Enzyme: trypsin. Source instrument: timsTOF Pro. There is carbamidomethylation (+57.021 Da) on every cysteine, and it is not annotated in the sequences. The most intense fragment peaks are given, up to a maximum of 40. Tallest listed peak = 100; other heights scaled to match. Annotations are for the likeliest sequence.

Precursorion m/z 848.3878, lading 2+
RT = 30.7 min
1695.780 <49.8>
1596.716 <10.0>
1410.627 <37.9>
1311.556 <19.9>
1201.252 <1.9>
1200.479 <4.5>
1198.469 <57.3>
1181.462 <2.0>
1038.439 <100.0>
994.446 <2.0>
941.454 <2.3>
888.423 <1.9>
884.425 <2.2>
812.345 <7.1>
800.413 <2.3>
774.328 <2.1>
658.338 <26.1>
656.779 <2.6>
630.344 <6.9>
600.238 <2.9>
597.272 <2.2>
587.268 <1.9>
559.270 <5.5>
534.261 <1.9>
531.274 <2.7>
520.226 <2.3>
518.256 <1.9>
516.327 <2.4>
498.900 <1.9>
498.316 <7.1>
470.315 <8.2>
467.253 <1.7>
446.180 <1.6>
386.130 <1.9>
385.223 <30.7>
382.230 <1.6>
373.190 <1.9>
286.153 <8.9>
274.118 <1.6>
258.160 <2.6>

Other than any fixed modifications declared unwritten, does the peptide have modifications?
Negative.

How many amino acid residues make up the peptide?
13 residues.

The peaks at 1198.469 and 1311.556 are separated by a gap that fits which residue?
For a gap of 113.087, the match is leucine or isoleucine (L/I), with residue mass 113.084.

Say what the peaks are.
812.345 (y6); 1038.439 (y8); 1198.469 (y9); 1311.556 (y10); 1410.627 (y11); 1596.716 (y12); 286.153 (b2); 385.223 (b3); 498.316 (b4); 658.338 (b5); 884.425 (b7); 1181.462 (y9-17); 258.160 (a2); 470.315 (a4); 630.344 (a5); 1695.780 (parent); 373.190 (internal VLC); 559.270 (internal WVLC)

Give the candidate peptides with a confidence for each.
VWVLCPETDEEYR, very strong, 99%

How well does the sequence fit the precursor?
Theoretical m/z = 848.3878, thus error = 0.0 ppm.